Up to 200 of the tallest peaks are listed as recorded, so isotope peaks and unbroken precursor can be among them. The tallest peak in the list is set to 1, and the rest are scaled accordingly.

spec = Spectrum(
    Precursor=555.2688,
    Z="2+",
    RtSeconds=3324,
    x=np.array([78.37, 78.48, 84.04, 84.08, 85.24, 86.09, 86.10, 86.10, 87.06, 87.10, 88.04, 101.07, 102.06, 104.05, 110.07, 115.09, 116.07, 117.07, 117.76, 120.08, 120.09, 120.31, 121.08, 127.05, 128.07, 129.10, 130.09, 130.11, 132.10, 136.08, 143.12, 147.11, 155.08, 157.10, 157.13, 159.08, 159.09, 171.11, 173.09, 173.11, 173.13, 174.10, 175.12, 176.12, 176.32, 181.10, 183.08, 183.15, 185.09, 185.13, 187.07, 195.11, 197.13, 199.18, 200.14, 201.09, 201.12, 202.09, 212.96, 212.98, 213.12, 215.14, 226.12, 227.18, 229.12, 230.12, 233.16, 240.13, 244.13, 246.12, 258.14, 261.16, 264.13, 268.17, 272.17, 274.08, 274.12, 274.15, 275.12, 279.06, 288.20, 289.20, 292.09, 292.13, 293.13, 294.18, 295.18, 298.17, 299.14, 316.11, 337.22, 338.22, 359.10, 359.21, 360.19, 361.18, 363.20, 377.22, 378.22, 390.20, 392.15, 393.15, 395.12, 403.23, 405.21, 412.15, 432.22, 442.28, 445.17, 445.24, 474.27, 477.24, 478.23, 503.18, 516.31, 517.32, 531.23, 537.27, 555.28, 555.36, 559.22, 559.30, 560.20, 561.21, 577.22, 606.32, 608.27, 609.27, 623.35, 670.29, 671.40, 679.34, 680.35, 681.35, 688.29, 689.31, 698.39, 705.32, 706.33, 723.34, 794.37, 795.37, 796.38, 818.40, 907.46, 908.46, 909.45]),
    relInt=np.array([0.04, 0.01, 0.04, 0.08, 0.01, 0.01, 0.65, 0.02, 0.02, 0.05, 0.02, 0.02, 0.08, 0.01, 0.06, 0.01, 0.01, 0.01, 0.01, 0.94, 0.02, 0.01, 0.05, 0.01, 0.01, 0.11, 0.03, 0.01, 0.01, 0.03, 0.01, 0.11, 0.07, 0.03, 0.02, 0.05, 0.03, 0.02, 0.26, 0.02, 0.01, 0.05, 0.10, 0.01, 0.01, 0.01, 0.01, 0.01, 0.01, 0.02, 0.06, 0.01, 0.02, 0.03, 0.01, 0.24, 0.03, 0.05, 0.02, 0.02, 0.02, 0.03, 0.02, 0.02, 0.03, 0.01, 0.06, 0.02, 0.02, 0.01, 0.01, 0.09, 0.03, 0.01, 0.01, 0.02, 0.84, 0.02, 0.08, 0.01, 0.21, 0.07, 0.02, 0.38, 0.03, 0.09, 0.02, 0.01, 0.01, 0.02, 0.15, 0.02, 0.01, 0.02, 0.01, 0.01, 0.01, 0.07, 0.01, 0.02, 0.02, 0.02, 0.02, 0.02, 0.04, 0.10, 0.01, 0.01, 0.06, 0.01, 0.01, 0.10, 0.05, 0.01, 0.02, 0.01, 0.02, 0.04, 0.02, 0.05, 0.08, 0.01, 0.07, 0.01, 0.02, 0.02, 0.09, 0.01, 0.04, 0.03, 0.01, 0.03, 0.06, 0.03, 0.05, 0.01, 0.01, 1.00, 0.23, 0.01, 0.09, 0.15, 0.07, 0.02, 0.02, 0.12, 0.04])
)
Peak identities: 84.08 imm. K-NH3; 86.10 imm. L/I; 87.06 imm. N; 87.10 imm. L/I iso1; 117.07 a(2); 120.08 imm. F; 121.08 imm. F iso1; 127.05 b(2)-H2O; 129.10 y(1)-H2O; 130.09 y(1)-NH3; 130.11 y(1)-H2O iso1; 147.11 y(1); 195.11 internal-PP; 197.13 internal-PV; 244.13 y(2)-NH3; 261.16 y(2); 264.13 a(3); 274.12 b(3)-H2O; 275.12 b(3)-H2O iso1; 292.13 b(3); 293.13 b(3) iso1; 294.18 internal-PPV; 295.18 internal-PPV iso1; 377.22 a(4); 378.22 a(4) iso1; 395.12 y(3)-NH3; 405.21 b(4); 412.15 y(3); 445.17 internal-PPVC(triox); 559.22 internal-PPVC(triox)N; 608.27 y(5); 609.27 y(5) iso1; 688.29 y(6)-NH3; 698.39 b(7); 705.32 y(6); 706.33 y(6) iso1; 818.40 y(7)
Ranking:
1. GSFLPPVC(triox)NK (high, 90%)
Modifications: trioxidation on C8
Calculated monoisotopic mass: 1108.5223 Da
Precursor mass error: +0.7 ppm
Cleavages seen: 6 of 9
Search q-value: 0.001
Neutral mass: 1108.523 Da
Residues whose order the peaks leave open: G1-F3, P6-V7

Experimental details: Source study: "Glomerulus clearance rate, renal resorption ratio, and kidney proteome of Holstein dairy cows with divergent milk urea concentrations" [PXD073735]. The sample originates from Bos taurus. Recorded for this sample: strain: German Holstein; material: kidney cortex and medulla; medium: total mixed ration, 15% crude protein. Protease for the digest: trypsin. Instrument = Q Exactive HF.